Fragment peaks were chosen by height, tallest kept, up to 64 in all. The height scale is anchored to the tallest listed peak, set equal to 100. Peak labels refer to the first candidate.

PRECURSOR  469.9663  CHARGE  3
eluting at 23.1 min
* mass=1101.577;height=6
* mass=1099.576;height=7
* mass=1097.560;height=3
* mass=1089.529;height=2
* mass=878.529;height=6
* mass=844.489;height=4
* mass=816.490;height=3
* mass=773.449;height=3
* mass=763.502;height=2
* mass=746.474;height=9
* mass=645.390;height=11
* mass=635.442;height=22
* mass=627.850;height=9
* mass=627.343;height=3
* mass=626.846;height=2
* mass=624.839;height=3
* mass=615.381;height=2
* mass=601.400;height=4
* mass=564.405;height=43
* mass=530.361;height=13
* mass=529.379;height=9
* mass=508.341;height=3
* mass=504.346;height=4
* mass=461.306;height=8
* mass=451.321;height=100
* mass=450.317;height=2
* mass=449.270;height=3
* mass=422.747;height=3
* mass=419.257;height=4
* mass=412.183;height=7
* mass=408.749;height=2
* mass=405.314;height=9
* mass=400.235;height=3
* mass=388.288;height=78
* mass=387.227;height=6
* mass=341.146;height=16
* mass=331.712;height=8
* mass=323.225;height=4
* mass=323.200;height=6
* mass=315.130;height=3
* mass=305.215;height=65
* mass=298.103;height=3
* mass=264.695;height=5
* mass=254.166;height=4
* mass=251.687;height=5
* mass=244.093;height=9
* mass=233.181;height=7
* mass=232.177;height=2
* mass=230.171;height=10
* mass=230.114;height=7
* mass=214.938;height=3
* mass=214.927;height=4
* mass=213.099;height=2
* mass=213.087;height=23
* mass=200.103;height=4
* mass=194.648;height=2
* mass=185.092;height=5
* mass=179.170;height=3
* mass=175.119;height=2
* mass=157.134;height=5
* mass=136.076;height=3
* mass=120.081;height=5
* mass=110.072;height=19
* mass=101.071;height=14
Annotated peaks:
  451.321 y1
  564.405 y2
  635.442 y3
  763.502 y4
  878.529 y5
  530.361 b2
  645.390 b3
  323.200 b3(2+)
  773.449 b4
  387.227 b4(2+)
  844.489 b5
  422.747 b5(2+)
  746.474 y4-NH3
  405.314 a1
  816.490 a5
  315.130 DQA internal
  341.146 PDQ internal
  412.183 PDQA internal
  101.071 imm(Q)
  305.215 tag ion
Best match: K(tmtpro)PDQAIK(tmtpro) [0.70] / other [0.30]
Measured neutral mass: 1406.877 Da

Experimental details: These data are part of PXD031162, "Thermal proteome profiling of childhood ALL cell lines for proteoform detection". Sample source (organism): Homo sapiens. Conditions of this sample: material: cells; health: childhood B cell precursor acute lymphoblastic leukemia; extract: soluble protein after heat treatment; fraction: 55. Enzyme: trypsin. MS2 spectra: HCD, acquired on Q Exactive HF.